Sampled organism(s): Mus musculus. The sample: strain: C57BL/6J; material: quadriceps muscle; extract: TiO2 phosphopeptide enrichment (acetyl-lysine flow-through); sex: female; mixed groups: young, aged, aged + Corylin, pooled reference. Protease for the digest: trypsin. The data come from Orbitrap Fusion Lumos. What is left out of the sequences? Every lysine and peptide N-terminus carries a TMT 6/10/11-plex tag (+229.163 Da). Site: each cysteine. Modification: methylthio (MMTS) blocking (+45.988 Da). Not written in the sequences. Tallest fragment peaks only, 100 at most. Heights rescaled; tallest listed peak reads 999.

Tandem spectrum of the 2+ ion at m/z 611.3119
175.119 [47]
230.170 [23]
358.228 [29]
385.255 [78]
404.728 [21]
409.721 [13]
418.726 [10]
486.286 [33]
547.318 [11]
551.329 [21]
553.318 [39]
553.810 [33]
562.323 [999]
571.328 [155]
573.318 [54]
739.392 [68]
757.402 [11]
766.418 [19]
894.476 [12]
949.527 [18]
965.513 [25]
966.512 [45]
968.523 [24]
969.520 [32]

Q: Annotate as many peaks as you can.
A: 175.119 [y1 +R], 385.255 [y3 +PI], 358.228 [b1 +Q], 486.286 [b2 +Q], 573.318 [b3 +S], 551.329 [y5-H3PO4], 766.418 [y7-H3PO4], 739.392 [b5-H3PO4], 949.527 [b7-H3PO4], 562.323 [precursor-H3PO4²⁺], 230.170 [whole tag]

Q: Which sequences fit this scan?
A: QQSPS[Phospho]PIR, 98%

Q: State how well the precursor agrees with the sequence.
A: The calculated m/z is 611.3131, so the error is -2.0 ppm.